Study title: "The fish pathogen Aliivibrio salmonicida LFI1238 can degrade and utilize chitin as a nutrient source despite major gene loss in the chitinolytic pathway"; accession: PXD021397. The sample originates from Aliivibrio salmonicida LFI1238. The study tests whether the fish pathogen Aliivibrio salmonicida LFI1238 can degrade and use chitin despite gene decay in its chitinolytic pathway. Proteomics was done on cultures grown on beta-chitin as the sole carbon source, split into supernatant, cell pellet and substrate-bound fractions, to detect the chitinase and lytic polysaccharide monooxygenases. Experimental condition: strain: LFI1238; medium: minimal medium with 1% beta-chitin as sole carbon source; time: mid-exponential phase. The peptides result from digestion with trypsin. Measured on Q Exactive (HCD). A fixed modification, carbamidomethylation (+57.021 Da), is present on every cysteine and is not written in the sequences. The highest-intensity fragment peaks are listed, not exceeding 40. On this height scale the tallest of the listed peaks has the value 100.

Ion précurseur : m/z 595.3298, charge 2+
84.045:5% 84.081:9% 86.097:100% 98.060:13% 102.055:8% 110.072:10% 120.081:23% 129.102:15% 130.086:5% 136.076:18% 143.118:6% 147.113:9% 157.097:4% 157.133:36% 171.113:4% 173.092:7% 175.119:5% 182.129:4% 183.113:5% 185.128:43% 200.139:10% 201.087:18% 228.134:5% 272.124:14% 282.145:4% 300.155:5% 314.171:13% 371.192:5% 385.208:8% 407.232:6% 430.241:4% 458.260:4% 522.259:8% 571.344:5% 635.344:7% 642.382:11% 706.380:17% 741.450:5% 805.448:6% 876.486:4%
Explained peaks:
  84.045 E-H2O immonium
  84.081 K-NH3 immonium
  86.097 L/I immonium
  102.055 E immonium
  129.102 y1-H2O
  130.086 y1-NH3
  143.118 internal AV-CO
  147.113 y1
  157.133 a2
  171.113 internal AV
  173.092 internal AE-CO
  185.128 b2
  201.087 internal AE
  272.124 internal AEA
  282.145 internal EAV-H2O
  300.155 internal EAV
  314.171 b3
  371.192 internal AEAV
  385.208 b4
  407.232 y3
  458.260 y4-CH4SO
  522.259 y4
  571.344 y5-CH4SO
  635.344 y5
  642.382 y6-CH4SO
  706.380 y6
  741.450 y7-CH4SO
  805.448 y7
  876.486 y8
Possible sequences:
1. IAEAVALDM(ox)LK, 0.99
Modified residues: oxidation on M9
Elemental formula: C52H92N12O17S
Precursor error: +2.2 ppm
Explained intensity: 79%
Protein match: FAD dependent oxidoreductase (VSAL_I1514, B6EL99)
Protein positions: 524-534
Organism: Aliivibrio salmonicida
Precursor neutral mass: 1188.645 Da